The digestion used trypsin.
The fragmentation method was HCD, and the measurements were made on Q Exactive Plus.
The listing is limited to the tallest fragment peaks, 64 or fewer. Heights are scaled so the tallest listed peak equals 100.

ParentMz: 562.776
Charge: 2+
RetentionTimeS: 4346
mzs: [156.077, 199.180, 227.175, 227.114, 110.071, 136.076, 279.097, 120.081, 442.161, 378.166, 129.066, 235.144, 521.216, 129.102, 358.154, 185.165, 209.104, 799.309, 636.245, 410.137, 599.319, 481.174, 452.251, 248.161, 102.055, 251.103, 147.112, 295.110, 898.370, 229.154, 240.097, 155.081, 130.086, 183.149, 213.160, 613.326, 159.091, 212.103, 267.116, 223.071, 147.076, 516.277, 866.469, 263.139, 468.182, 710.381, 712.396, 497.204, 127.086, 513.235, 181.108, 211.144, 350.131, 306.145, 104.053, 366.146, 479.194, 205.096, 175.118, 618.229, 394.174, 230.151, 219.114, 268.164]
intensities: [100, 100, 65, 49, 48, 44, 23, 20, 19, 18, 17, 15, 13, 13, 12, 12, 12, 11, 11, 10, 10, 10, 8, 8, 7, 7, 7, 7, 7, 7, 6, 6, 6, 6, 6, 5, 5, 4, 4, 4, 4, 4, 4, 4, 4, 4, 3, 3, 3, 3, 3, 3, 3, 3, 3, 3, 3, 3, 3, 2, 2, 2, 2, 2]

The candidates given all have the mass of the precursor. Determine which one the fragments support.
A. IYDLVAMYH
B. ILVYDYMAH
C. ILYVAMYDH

Candidate B. Counting the matched b and y ions gives 2 for A, 8 for B and 4 for C.

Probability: 99%
Interpreted peaks: 104.053 imm. M, 110.071 imm. H, 136.076 imm. Y, 156.077 y1, 185.165 internal-LV-CO, 199.180 a2, 209.104 y2-H2O, 213.160 internal-LV, 227.114 y2, 227.175 b2, 235.144 internal-VY-CO, 251.103 internal-YD-CO, 263.139 internal-VY, 267.116 internal-YM-CO, 279.097 internal-YD, 295.110 internal-YM, 358.154 y3, 366.146 internal-YMA, 378.166 internal-VYD, 410.137 internal-DYM, 442.161 internal-YDY, 481.174 internal-DYMA, 521.216 y4, 618.229 y5-H2O, 636.245 y5, 799.309 y6, 898.370 y7